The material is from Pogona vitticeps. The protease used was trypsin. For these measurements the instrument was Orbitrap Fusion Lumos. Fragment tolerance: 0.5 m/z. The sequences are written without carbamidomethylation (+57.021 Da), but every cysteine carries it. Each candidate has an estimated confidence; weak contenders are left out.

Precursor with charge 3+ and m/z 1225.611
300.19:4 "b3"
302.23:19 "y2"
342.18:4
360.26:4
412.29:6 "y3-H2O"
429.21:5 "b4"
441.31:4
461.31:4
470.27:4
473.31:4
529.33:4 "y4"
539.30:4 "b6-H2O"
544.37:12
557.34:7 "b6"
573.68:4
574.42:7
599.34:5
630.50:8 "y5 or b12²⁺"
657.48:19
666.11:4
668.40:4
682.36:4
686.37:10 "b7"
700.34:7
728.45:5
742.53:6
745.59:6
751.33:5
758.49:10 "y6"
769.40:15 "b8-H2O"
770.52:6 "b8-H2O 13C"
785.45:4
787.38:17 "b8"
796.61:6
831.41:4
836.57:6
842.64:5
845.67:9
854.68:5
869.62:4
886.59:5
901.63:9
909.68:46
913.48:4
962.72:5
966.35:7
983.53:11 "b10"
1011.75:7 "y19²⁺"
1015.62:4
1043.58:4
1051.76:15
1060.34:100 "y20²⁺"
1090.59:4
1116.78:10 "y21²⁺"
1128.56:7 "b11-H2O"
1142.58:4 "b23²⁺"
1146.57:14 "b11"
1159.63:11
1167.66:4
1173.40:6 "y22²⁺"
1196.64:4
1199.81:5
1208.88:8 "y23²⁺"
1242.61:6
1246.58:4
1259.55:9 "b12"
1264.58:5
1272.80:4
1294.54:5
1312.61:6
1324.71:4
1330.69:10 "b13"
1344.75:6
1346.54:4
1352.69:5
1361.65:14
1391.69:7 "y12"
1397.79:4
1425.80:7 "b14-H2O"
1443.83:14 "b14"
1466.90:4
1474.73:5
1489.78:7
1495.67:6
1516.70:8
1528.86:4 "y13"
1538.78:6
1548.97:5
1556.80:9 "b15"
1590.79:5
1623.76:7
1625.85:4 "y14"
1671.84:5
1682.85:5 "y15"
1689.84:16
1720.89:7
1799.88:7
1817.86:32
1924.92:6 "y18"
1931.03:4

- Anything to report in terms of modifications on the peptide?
  No, there is none to report.

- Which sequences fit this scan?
  SPDEGAETPVYLALLPPGANGPHGQFVSDKTVQPW
Assignment confidence: 98%

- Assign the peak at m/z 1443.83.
  The ion observed at m/z 1443.83 is b14. It represents the first 14 residues (SPDEGAETPVYLAL), charge 1+.

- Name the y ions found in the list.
  y2, y4, y6, y12, y13, y14, y15, y18, y19, y20, y21, y22 and y23.